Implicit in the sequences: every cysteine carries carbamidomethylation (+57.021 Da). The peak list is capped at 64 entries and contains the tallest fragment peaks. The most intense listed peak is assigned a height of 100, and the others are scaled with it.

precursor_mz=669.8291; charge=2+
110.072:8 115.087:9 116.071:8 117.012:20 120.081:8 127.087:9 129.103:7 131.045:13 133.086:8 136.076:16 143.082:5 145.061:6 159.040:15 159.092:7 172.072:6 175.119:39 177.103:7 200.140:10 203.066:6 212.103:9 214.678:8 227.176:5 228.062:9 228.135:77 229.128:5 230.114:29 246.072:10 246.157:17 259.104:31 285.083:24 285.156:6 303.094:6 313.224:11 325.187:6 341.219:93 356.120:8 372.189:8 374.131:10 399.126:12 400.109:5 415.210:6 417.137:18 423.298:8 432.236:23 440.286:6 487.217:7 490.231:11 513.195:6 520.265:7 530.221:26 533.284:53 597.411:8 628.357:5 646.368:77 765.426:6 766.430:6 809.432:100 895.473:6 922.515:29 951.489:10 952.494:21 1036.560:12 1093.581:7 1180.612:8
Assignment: (carb)-DSGNLYLTWAR
Confidence in the match: highly likely
Elemental formula: C59H87N17O19
Precursor mass error: +5.4 ppm
Matched intensity: 65%
Bond coverage: 10 of 10
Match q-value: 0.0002
Source protein: Uncharacterized protein (NITINOP_1626, A0A0S4KTF1)
Precursor neutral mass: 1337.644 Da
Residues the ladder does not order: none
Annotation:
- 131.045: a_1
- 136.076: Y immonium
- 145.061: int SG
- 159.040: b_1
- 159.092: W immonium
- 172.072: int GN
- 175.119: y_1
- 200.140: int NL-CO
- 228.062: b_2-H2O
- 228.135: int NL
- 229.128: y_2-NH3
- 246.072: b_2
- 246.157: y_2
- 259.104: int SGN
- 285.083: b_3-H2O
- 285.156: int GNL
- 303.094: b_3
- 372.189: int SGNL
- 399.126: b_4-H2O
- 400.109: b_4-NH3
- 415.210: y_3-NH3
- 417.137: b_4
- 432.236: y_3
- 513.195: b_5-NH3
- 530.221: b_5
- 533.284: y_4
- 628.357: y_5-H2O
- 646.368: y_5
- 809.432: y_6
- 922.515: y_7
- 1036.560: y_8
- 1093.581: y_9
- 1180.612: y_10

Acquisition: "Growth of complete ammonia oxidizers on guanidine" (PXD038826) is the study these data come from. Sampled organism(s): Candidatus Nitrospira inopinata. Peptides were generated by digestion with trypsin. Fragmentation by HCD; spectra measured on Q Exactive HF.